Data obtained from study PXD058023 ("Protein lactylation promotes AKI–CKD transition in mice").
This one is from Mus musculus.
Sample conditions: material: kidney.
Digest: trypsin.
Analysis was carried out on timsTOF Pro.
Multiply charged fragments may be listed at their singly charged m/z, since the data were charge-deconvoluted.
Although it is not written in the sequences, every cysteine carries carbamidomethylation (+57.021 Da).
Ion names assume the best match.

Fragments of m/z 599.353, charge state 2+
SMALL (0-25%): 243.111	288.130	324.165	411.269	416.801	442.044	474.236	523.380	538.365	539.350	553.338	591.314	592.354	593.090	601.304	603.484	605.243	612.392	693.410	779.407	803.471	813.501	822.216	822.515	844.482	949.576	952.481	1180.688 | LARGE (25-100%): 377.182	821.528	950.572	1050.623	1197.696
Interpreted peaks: {"821.528": "y6", "411.269": "y6(2+)", "949.576": "y8 +GA", "1050.623": "y9 +T", "377.182": "b4", "474.236": "b5 +P", "288.130": "b3-18", "1197.696": "precursor"}
Peptide call: FTGAPLK[hydroxyisobutyryl]IHK
Estimated probability: 0.30
Could also be: FTGAPLKIHK[hydroxyisobutyryl] (prob. 0.05)
Precursor neutral mass: 1196.691 Da